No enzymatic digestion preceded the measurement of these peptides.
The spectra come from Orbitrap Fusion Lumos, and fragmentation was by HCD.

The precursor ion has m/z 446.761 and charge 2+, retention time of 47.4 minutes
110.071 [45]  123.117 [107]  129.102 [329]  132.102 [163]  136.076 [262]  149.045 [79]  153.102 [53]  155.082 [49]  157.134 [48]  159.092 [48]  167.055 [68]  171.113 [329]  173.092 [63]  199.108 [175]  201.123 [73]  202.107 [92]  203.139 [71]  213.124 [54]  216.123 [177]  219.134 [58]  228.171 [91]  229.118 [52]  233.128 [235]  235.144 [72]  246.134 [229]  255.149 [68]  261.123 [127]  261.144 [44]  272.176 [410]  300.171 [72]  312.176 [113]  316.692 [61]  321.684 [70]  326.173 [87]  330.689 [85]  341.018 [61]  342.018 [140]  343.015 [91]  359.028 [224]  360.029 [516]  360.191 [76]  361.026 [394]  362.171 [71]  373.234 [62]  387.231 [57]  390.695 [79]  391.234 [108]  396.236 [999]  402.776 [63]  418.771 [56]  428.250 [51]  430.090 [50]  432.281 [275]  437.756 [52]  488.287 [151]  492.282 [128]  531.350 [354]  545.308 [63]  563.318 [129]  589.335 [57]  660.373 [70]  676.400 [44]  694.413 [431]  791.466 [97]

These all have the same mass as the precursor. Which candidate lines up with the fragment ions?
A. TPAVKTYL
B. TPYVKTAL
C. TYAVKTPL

Answer: B
Matches (b and y ions) = 5 for A, 10 for B and 4 for C.

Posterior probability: 0.99
Fragment annotation:
132.102	y1
136.076	immonium Y
171.113	a2
199.108	b2
203.139	y2
360.191	internal PYV
362.171	b3
387.231	y7-H2O(2+)
391.234	internal YVK
396.236	y7(2+)
432.281	y4
437.756	precursor-H2O(2+)
488.287	internal PYVK
492.282	internal YVKT
531.350	y5
589.335	b5
660.373	internal PYVKTA
676.400	y6-H2O
694.413	y6
791.466	y7